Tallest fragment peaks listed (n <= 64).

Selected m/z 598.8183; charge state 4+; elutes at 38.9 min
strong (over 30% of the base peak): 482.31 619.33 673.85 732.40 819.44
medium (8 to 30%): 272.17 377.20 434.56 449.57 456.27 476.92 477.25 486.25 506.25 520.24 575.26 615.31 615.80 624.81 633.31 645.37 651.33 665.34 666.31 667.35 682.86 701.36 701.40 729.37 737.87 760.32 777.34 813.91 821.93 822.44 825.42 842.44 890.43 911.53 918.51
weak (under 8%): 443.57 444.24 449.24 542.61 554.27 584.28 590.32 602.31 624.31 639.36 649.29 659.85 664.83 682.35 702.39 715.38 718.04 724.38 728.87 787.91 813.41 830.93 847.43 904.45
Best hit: QLTLDRDPHGNVQVSLIETEK
Reliability: 0.90
Other contenders: none
PTMs: none | Formula: C102H170N30O36 | Explained intensity: 43% | Bond coverage: 9 of 20 | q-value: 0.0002 | Source protein: Pyrophosphate--fructose 6-phosphate 1-phosphotransferase (pfp, A0AB35C4Z3) | Protein positions: 368-388 | Observed mass: 2391.244 Da | Stretches of unproven order: Q1-D7, P8-N11, T19-K21
Fragment assignments:
y(3)	377.20
y(4)	506.25
y(5)	619.33
y(6)	732.40
y(7)	819.44
y(8)	918.51
b(7)	842.44
b(11)^2	624.31
b(12)^2	673.85
b(12)^3	449.57
b(13)^2	737.87
b(15)^2	830.93
y(5)-NH3	602.31
y(6)-NH3	715.38
b(7)-NH3	825.42
b(11)-H2O^2	615.31
b(11)-NH3^2	615.80
b(12)-H2O^2	664.83
b(12)-NH3^2	665.34
b(13)-H2O^2	728.87
b(13)-NH3^2	729.37
b(15)-H2O^2	821.93
PHGNVQ internal	633.31
Likely co-fragmented peptide: KEFDEQLGDSYPIPR (3+), giving y(2) 272.17, y(4) 482.31, b(4) 520.24, y(5) 645.37, b(5) 649.29, b(6) 777.34, y(7) 847.43, b(7) 890.43, y(8) 904.45

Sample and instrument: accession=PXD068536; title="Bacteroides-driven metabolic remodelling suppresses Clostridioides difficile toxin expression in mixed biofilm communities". The sample was taken from Phocaeicola dorei CL02T00C15. Biofilms in SAB+ medium under anaerobic conditions; tryptic digestion; label-free nanoLC (C18 PepSep) coupled to timsTOF Pro in DDA-PASEF mode. Experimental condition: strain: CL02T00C15; medium: SAB+ broth. Protease: trypsin. Acquired on timsTOF Pro.